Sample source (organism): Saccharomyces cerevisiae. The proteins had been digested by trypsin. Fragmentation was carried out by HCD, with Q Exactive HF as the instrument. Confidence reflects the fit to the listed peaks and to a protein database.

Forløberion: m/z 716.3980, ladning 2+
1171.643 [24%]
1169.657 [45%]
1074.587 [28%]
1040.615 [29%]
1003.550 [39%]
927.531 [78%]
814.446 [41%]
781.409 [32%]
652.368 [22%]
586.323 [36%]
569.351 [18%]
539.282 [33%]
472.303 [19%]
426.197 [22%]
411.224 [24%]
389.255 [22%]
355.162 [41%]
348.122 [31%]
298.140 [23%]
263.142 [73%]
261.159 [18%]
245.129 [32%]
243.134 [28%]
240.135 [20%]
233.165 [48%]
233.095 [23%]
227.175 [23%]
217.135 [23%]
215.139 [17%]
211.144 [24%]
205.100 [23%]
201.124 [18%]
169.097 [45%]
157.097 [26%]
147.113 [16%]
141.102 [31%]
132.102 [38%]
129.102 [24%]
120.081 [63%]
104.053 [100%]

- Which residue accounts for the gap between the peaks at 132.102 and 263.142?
  The difference is 131.040, which corresponds to methionine (M), residue mass 131.040.

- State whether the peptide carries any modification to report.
  The answer is no.

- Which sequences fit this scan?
    KFLPAADALLEMI 99%

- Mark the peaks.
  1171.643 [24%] none
1169.657 [45%] b11+
1074.587 [28%] none
1040.615 [29%] b10+
1003.550 [39%] none
927.531 [78%] b9+
814.446 [41%] b8+
781.409 [32%] none
652.368 [22%] none
586.323 [36%] none
569.351 [18%] none
539.282 [33%] internal PAADAL
472.303 [19%] none
426.197 [22%] internal PAADA
411.224 [24%] none
389.255 [22%] b3+
355.162 [41%] internal PAAD
348.122 [31%] none
298.140 [23%] none
263.142 [73%] y2+
261.159 [18%] none
245.129 [32%] none
243.134 [28%] none
240.135 [20%] internal PAA
233.165 [48%] none
233.095 [23%] none
227.175 [23%] none
217.135 [23%] none
215.139 [17%] none
211.144 [24%] none
205.100 [23%] none
201.124 [18%] none
169.097 [45%] none
157.097 [26%] none
147.113 [16%] none
141.102 [31%] none
132.102 [38%] y1+
129.102 [24%] none
120.081 [63%] imm. F
104.053 [100%] imm. M